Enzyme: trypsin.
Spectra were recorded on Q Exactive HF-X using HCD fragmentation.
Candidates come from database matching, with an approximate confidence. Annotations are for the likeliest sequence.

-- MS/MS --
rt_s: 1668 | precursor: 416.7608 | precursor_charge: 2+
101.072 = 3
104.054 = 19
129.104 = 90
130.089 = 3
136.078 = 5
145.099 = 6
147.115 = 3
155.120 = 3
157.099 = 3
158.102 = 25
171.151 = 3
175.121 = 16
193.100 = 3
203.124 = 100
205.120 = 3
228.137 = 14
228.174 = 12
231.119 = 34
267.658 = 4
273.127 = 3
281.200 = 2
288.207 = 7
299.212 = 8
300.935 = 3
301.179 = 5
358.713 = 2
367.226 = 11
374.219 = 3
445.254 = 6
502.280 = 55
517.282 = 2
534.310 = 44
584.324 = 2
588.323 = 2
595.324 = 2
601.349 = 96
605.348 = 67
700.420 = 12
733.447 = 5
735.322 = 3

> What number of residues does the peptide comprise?
7 amino acid residues.

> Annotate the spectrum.
mz,ion
175.121,y1
534.310,y4
267.658,y4++
605.348,y5
733.447,y6
367.226,y6++
228.174,b2
299.212,b3
517.282,y4-NH3
588.323,y5-NH3
358.713,y6-NH3++
281.200,b3-H2O
136.078,immonium Y

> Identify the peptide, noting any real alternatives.
1. VKAPYVR - 98%
Likely co-fragmented peptide: MVVGAQAR, 2+, precursor 416.23. Ions: b2 231.119, y3 374.219, y4 445.254, y5 502.280, y6 601.349, y7 700.420